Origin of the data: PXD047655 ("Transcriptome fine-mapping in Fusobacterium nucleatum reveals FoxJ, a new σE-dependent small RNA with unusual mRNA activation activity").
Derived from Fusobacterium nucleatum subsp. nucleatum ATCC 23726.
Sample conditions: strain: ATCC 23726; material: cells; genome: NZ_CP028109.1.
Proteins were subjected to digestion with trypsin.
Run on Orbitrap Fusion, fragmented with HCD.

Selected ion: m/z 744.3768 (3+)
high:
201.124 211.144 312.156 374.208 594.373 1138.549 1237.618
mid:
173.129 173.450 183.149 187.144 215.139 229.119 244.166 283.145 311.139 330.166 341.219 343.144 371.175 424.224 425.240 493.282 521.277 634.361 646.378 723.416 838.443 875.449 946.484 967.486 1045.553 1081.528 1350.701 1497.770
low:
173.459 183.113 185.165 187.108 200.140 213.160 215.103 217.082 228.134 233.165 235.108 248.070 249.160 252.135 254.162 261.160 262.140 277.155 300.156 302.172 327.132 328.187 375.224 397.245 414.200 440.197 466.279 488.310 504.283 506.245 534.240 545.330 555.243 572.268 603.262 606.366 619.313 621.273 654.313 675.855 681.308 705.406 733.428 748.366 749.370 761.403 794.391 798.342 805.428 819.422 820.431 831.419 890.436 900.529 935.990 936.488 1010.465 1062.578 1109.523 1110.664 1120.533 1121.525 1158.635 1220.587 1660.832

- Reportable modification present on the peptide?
  Reportable modification: yes; carbamidomethylation on C3.

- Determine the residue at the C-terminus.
  K, lysine.

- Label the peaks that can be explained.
  594.373 y5 | 1138.549 y10 | 1237.618 y11 | 201.124 b2 | 374.208 internal PLY | 343.144 b3-H2O | 723.416 y6 | 521.277 internal PLYF | 1350.701 y12 | 838.443 y7 | 371.175 internal C(+57.02)PL | 244.166 y2 | 341.219 y3 | 1497.770 y13 | 634.361 internal PLYFI | 967.486 y8 | 424.224 internal LYF | 173.129 a2 | 1081.528 y9 | 1121.525 y10-NH3 | 1220.587 y11-NH3 | 619.313 y11++ | 936.488 y16++ iso1 | 440.197 b4-H2O | 1660.832 y14 | 183.113 b2-H2O | 249.160 y4++ | 534.240 internal C(+57.02)PLY | 733.428 internal PLYFIV | 935.990 y16++ | 675.855 y12++ | 1120.533 y10-H2O | 820.431 y7-H2O | 705.406 y6-H2O

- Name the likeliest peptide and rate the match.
  ISC(+57.02)PLYFIVGNEDEPRPPK 0.99
Likely also present: DLTIVANDTGLIDK, charge 2, m/z 744.40; its peaks: 229.119 b2 | 262.140 y2 | 330.166 b3 | 375.224 y3 | 488.310 y4 | 545.330 y5 | 646.378 y6 | 761.403 y7 | 875.449 y8 | 946.484 y9 | 1045.553 y10 | 1158.635 y11